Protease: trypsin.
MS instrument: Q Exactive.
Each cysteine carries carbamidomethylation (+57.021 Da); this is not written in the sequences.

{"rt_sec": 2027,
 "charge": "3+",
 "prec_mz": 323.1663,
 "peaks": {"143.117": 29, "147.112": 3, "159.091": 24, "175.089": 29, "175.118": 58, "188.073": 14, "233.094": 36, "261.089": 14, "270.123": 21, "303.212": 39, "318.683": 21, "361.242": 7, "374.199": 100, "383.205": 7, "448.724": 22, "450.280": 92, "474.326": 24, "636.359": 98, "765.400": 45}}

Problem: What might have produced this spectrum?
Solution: AMEWFKR
Posterior probability: 99%
Runners-up: none close

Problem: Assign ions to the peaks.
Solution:
175.118,y(1)
303.212,y(2)
450.280,y(3)
636.359,y(4)
318.683,y(4)^2+
765.400,y(5)
383.205,y(5)^2+
448.724,y(6)^2+
374.199,y(5)-H2O^2+
175.089,a(2)
233.094,ME-CO internal
261.089,ME internal
159.091,imm. W

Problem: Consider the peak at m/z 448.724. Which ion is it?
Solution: Ion: y(6)^2+. m/z: 448.724. Corresponds to the last 6 residues (MEWFKR), charge 2+.

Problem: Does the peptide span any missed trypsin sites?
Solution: 1 altogether: after K6.

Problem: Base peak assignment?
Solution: mz=374.199; ion=y(5)-H2O^2+; description=the last 5 residues (EWFKR), charge 2+ after loss of water